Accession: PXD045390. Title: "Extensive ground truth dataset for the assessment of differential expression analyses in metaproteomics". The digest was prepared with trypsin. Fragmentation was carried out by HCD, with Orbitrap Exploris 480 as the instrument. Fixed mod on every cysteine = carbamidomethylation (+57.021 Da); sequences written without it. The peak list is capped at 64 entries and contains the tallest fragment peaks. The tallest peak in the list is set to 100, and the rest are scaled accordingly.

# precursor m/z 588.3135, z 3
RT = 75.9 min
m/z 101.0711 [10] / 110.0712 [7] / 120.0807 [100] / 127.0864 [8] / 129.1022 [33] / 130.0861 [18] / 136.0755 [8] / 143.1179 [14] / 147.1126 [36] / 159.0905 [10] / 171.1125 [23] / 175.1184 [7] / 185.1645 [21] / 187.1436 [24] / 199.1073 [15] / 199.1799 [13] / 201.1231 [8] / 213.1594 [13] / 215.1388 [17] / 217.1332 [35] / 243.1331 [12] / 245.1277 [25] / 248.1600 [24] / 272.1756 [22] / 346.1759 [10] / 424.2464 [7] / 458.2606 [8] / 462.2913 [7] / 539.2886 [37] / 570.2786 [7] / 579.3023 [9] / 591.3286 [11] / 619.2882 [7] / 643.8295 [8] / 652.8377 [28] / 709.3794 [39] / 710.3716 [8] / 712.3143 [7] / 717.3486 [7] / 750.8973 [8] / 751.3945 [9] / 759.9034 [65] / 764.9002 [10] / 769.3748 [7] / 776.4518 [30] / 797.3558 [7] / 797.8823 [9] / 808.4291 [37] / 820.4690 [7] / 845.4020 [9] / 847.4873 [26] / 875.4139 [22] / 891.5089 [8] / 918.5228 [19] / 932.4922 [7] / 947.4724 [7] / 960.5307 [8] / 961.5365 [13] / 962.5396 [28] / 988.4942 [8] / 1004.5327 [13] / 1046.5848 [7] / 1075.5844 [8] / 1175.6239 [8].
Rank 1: FPTLEEQAAGKETITK
Match confidence: near certain, 99%
Modified residues: none
Precursor mass error: +2.1 ppm
Cleavages seen: 13 of 15
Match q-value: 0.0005
Annotation: imm. F 120.0807, y14^2 759.9034, y13^2 709.3794, y15^2 808.4291, y15^3 539.2886, y1 147.1126, a2 217.1332, y1-18 129.1022, y7 776.4518, y12^2 652.8377, y8 847.4873, b2 245.1277, y2 248.1600, internal TL-28 187.1436, internal PT-28 171.1125, y9 918.5228, y1-17 130.0861, internal TL 215.1388, internal PT 199.1073, internal LE 243.1331, y5 591.3286, b3 346.1759, imm. Q 101.0711, b7 845.4020, y14-17^2 751.3945, y14-18^2 750.8973, y11 1175.6239, y12-18^2 643.8295, internal PTLEE 570.2786, y8^2 424.2464, y10 1046.5848, b6 717.3486, y4 462.2913